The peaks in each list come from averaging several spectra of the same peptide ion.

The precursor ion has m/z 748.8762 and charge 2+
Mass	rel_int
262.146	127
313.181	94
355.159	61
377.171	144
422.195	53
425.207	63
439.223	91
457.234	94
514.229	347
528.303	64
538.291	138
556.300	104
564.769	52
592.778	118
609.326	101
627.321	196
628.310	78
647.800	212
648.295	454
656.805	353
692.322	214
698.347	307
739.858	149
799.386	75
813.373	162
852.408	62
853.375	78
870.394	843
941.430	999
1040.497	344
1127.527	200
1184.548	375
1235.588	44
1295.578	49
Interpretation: LAQGSVAGDAIHDSR (secure)
Elemental formula: C61H101N21O23; Explained intensity: 92%; Residues the ladder does not order: A10-I11, S14-R15
Ions assigned: [(262.146, "y_2"), (377.171, "y_3"), (514.229, "y_4"), (698.347, "y_6"), (813.373, "y_7"), (870.394, "y_8"), (941.430, "y_9"), (1040.497, "y_10"), (1127.527, "y_11"), (1184.548, "y_12"), (592.778, "y_12(2+)"), (656.805, "y_13(2+)"), (692.322, "y_14(2+)"), (313.181, "b_3"), (457.234, "b_5"), (556.300, "b_6"), (799.386, "b_9"), (1235.588, "b_13"), (1295.578, "y_13-NH3"), (647.800, "y_13-H2O(2+)"), (648.295, "y_13-NH3(2+)"), (439.223, "b_5-H2O"), (538.291, "b_6-H2O"), (609.326, "b_7-H2O"), (852.408, "b_10-H2O"), (528.303, "a_6"), (739.858, "precursor-H2O(2+)")]

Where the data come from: Organism: Zea mays. Note that fragmentation was by CID.